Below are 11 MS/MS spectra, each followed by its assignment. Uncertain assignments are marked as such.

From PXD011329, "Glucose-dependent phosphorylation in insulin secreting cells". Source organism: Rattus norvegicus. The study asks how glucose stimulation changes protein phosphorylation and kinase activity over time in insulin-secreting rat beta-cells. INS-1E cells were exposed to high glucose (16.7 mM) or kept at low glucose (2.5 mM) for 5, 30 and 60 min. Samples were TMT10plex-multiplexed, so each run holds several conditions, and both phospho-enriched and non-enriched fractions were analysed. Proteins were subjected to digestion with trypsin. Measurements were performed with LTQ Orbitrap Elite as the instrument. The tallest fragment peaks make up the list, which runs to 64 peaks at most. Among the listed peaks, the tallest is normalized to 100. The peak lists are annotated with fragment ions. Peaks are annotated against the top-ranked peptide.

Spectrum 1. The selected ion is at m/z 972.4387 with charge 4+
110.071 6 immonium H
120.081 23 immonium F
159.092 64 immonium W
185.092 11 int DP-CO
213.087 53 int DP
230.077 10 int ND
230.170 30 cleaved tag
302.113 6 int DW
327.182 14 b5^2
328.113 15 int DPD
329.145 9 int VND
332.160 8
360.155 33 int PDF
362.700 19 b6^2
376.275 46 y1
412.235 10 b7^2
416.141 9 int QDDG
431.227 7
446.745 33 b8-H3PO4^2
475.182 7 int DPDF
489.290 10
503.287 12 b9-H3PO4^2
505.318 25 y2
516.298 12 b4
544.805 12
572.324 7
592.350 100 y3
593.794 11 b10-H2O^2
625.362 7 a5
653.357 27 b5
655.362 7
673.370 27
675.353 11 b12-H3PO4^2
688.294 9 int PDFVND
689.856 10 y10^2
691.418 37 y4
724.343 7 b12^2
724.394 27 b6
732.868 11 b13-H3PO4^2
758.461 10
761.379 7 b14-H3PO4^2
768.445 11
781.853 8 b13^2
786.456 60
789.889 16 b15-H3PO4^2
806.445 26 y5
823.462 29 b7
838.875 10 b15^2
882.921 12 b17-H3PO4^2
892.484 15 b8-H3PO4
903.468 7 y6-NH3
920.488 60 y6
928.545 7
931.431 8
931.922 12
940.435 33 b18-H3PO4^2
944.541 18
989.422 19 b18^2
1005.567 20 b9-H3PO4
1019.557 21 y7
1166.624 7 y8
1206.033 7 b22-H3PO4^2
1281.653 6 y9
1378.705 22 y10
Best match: (+229.16)-ASAGHAVS(+79.97)ITQDDGGADDWETDPDFVNDVSEK(+229.16) (very strong, 99%)
PTMs: a TMT 6/10/11-plex tag on the N-terminus, phosphorylation on S8 and a TMT 6/10/11-plex tag on K32
Elemental formula: C156[13C]8H247N40[15N]2O65P
Intensity explained: 84%
Protein match: Src substrate cortactin (Cttn, Q66HL2)
Stretches of unproven order: A1-G4, S8-D12, A16-D18, W19-D22

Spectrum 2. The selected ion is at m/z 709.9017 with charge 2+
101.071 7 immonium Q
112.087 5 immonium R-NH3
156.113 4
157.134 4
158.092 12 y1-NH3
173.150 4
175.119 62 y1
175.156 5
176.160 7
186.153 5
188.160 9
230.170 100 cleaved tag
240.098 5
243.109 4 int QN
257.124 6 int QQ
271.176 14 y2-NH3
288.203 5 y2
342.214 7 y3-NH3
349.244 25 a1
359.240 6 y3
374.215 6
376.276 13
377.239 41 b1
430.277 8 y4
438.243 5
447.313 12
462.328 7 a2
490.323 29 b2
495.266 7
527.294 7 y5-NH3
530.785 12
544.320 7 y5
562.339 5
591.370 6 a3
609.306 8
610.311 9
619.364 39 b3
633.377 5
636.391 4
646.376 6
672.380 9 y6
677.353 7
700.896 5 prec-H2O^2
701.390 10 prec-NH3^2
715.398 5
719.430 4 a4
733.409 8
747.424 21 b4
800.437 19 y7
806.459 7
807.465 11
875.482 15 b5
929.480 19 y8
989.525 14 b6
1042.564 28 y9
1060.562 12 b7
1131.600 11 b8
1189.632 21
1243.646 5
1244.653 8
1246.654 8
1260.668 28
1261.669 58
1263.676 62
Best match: (+229.16)-FLEQQNAALR (very strong, 99%)
PTMs: a TMT 6/10/11-plex tag on the N-terminus
Elemental formula: C60[13C]4H104N17[15N]O18
Intensity explained: 61%
Stretches of unproven order: none

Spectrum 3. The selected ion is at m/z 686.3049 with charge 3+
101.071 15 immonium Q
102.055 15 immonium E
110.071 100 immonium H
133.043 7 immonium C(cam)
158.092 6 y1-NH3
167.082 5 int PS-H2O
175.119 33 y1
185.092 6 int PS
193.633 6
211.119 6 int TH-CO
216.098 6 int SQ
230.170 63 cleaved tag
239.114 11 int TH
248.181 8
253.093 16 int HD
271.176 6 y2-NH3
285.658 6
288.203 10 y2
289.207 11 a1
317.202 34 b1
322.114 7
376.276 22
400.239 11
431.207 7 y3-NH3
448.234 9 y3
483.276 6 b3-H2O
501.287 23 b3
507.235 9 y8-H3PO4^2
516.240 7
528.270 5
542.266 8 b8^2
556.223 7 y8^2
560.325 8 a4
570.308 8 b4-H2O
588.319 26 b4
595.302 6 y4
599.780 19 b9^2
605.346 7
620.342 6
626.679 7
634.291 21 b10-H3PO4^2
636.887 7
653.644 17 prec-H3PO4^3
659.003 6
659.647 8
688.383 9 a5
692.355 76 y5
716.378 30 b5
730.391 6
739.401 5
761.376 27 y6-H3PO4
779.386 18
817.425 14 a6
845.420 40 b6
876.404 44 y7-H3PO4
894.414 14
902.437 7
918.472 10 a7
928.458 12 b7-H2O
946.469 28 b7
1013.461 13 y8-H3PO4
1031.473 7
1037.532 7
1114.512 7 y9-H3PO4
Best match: (+229.16)-SPSSQETHDS(+79.97)PFC(+57.02)LR (very strong, 99%)
PTMs: a TMT 6/10/11-plex tag on the N-terminus, phosphorylation on S10 and carbamidomethylation on C13
Elemental formula: C80[13C]4H131N23[15N]O32PS
Intensity explained: 82%
Protein match: DEP domain containing MTOR-interacting protein (Deptor, F1M8Y4)
Stretches of unproven order: P2-S3

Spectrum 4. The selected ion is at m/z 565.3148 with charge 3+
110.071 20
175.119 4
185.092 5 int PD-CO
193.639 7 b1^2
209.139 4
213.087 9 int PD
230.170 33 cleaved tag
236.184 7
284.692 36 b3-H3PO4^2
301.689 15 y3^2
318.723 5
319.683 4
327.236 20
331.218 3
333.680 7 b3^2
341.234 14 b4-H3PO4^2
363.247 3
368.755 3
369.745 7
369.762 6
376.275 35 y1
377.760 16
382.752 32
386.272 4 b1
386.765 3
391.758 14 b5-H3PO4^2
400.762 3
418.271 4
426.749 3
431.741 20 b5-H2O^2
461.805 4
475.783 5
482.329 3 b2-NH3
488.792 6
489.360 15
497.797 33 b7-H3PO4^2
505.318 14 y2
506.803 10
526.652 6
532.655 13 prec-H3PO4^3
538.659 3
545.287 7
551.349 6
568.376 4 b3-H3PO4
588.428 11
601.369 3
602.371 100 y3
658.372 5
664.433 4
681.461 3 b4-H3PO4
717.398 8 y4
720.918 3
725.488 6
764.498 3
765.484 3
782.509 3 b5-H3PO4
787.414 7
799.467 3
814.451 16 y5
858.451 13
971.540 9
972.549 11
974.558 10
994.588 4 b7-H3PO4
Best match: (+229.16)-RLS(+79.97)LTPDPEK(+229.16) (very strong, 99%)
PTMs: a TMT 6/10/11-plex tag on the N-terminus, phosphorylation on S3 and a TMT 6/10/11-plex tag on K10
Elemental formula: C66[13C]8H127N16[15N]2O24P
Intensity explained: 57%
Protein match: peptidylprolyl isomerase (Fkbp15, A0A8I6A7U0)
Stretches of unproven order: L2-S3, L4-T5

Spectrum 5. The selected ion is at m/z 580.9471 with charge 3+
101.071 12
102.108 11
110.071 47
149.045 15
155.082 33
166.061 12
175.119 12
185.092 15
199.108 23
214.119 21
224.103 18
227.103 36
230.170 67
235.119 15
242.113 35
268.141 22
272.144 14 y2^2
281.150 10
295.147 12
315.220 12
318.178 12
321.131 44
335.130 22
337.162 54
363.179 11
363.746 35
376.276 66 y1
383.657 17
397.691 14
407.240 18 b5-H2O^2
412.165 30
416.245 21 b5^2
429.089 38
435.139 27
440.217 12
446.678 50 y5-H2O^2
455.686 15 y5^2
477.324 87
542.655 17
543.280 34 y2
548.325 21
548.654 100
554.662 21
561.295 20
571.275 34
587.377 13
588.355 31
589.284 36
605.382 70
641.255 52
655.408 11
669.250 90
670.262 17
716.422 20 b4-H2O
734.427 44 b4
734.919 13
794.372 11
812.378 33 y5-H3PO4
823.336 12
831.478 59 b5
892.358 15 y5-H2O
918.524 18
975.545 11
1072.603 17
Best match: (+229.16)-RNSFPGT(+79.97)ES(+79.97)K(+229.16) (strong, 85%)
PTMs: a TMT 6/10/11-plex tag on the N-terminus, phosphorylation on T7, phosphorylation on S9 and a TMT 6/10/11-plex tag on K10
Elemental formula: C63[13C]8H117N17[15N]2O27P2
Intensity explained: 21%
Protein match: RCG63325 (rCG_63325, A6JRM9)
Stretches of unproven order: R1-F4, G6-E8

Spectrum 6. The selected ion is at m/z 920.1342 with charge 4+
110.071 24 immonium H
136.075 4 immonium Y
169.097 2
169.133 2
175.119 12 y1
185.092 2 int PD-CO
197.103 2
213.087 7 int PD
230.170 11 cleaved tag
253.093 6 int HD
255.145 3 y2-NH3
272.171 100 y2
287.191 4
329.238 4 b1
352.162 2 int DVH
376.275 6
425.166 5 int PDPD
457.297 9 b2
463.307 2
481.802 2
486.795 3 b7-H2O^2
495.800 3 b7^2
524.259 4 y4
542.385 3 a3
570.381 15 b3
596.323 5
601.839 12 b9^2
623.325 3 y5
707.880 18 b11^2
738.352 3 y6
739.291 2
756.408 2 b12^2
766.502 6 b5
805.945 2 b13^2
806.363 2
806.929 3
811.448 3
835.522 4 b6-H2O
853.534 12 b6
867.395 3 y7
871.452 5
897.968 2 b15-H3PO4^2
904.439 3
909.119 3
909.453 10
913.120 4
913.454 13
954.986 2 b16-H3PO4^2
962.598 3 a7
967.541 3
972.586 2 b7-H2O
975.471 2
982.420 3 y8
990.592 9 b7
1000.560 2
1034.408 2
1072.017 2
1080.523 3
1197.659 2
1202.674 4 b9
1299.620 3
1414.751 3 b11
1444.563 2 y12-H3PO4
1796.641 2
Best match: (+229.16)-VQIPVSHPDPDPVS(+79.97)DNEDDS(+79.97)YDEDVHDPR (strong, 90%); (+229.16)-VQIPVSHPDPDPVS(+79.97)DNEDDSY(+79.97)DEDVHDPR (very weak, 10%)
Same sequence; the site is what is uncertain.
PTMs: a TMT 6/10/11-plex tag on the N-terminus, phosphorylation on S14 and phosphorylation on S20
Elemental formula: C146[13C]4H224N39[15N]O64P2
Intensity explained: 76%
Protein match: Tight junction protein ZO-1 (Tjp1, A0A0G2K2P5)
Stretches of unproven order: P4-V5, P8-D9, P10-D11, S14-Y21, H26-D27

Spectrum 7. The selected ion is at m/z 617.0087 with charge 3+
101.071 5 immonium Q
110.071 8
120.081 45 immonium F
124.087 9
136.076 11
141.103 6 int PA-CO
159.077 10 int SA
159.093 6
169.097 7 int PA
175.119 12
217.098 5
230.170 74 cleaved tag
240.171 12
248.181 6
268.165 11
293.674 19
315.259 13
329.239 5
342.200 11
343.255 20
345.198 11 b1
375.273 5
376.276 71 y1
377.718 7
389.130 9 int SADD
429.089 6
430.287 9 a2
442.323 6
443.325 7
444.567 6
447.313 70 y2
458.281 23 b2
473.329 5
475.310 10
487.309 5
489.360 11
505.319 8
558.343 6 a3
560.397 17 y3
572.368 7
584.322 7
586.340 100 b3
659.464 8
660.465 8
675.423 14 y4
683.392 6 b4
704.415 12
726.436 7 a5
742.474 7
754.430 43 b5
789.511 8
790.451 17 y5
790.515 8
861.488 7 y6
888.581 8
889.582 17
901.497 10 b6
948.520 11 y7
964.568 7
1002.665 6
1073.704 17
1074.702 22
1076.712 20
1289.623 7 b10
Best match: (+229.16)-DIQPAFSADDIAK(+229.16) (very strong, 99%)
PTMs: a TMT 6/10/11-plex tag on the N-terminus and a TMT 6/10/11-plex tag on K13
Elemental formula: C77[13C]8H135N17[15N]2O26
Intensity explained: 60%
Protein match: DNA replication licensing factor MCM3 (Mcm3, D3ZFP4)
Stretches of unproven order: none

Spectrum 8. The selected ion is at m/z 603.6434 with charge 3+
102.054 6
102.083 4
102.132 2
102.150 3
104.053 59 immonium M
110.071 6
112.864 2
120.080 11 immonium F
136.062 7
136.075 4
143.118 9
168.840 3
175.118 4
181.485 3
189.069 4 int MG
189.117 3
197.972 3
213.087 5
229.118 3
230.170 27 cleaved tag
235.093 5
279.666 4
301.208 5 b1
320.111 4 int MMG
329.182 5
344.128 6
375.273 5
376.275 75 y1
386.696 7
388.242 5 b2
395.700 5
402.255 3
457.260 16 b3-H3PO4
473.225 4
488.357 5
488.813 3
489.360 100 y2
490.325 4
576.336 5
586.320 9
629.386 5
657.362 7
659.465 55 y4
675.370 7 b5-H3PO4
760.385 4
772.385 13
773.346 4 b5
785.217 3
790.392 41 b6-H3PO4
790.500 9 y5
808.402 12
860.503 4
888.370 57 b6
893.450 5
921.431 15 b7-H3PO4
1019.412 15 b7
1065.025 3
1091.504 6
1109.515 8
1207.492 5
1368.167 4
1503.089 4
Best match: (+229.16)-ASS(+79.97)FADMMGILK(+229.16) (strong, 95%)
PTMs: a TMT 6/10/11-plex tag on the N-terminus, phosphorylation on S3 and a TMT 6/10/11-plex tag on K12
Elemental formula: C71[13C]8H132N15[15N]2O24PS2
Intensity explained: 70%
Stretches of unproven order: S3-A5, G9-I10

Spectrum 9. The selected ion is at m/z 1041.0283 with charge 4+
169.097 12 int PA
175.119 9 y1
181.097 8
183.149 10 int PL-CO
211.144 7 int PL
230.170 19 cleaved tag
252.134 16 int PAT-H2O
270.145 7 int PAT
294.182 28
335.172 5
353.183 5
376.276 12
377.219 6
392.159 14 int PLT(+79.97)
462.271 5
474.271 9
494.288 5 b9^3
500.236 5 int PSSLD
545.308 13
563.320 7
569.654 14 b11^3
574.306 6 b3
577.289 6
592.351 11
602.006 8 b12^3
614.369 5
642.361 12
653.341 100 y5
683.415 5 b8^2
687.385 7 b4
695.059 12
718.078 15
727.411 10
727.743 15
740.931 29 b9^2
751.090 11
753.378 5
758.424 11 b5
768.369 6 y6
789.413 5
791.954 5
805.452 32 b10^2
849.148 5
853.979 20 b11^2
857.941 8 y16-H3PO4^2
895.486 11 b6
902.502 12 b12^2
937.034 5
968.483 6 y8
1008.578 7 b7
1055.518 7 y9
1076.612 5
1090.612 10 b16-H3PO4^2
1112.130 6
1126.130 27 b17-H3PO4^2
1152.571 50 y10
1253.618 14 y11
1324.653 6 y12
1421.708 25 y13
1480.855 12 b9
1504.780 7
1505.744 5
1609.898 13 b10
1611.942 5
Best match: (+229.16)-ESQLAHIK(+229.16)DEPPPLS(+79.97)PAPLT(+79.97)PATPSSLDPFFSR (very strong, 99%)
PTMs: a TMT 6/10/11-plex tag on the N-terminus, a TMT 6/10/11-plex tag on K8, phosphorylation on S15 and phosphorylation on T20
Elemental formula: C177[13C]8H290N42[15N]2O60P2
Intensity explained: 69%
Stretches of unproven order: E1-Q3, P13-T20, S26-L27, P29-S32

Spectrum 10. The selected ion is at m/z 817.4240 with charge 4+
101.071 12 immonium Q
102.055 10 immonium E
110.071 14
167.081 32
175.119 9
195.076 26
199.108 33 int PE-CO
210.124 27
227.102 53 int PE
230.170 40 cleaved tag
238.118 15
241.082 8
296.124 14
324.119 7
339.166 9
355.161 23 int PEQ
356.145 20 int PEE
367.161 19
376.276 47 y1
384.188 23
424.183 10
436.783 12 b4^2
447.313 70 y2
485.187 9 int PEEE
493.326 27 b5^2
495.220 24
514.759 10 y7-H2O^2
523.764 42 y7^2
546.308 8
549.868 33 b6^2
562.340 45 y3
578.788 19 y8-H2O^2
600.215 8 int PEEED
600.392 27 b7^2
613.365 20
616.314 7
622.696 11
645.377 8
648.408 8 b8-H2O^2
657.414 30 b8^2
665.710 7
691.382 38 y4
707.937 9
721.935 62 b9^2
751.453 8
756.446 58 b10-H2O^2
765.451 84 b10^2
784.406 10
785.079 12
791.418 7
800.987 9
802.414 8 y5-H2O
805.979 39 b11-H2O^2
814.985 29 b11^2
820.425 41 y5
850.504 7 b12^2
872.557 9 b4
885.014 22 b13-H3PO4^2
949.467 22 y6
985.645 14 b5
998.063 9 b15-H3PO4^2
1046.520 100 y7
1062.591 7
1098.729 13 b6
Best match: (+229.16)-K(+229.16)EGVILTNESVAS(+79.97)PEQPEEEDAK(+229.16) (very strong, 98%)
PTMs: a TMT 6/10/11-plex tag on the N-terminus, a TMT 6/10/11-plex tag on K1, phosphorylation on S13 and a TMT 6/10/11-plex tag on K23
Elemental formula: C129[13C]12H232N30[15N]3O52P
Intensity explained: 76%
Protein match: tRNA (cytosine(34)-C(5))-methyltransferase (Nsun2, D4A3S8)
Stretches of unproven order: K1-V4, S13-Q16

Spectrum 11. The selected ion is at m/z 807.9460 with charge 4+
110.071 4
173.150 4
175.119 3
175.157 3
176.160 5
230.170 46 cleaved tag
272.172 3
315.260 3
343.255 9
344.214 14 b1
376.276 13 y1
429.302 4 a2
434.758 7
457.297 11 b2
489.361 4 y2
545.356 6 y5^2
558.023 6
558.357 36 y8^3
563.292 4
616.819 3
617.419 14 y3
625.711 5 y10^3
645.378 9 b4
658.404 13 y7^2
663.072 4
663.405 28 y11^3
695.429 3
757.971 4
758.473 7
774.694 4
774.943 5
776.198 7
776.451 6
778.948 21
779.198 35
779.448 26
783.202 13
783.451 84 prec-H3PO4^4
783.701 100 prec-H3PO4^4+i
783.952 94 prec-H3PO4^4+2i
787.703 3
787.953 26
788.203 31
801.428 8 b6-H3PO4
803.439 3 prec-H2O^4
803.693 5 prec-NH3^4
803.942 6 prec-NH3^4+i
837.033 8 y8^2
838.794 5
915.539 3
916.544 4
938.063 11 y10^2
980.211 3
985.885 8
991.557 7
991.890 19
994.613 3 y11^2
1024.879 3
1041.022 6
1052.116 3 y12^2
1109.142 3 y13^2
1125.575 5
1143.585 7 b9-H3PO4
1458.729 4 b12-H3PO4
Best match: (+229.16)-NLTSS(+79.97)SLNDISDK(+229.16)PEK(+229.16)DQLK(+229.16) (weak, 50%); (+229.16)-NLTSSS(+79.97)LNDISDK(+229.16)PEK(+229.16)DQLK(+229.16) (weak, 45%)
Same sequence; the site is what is uncertain.
Protein match: Electrogenic sodium bicarbonate cotransporter 1 (Slc4a4, Q9JI66)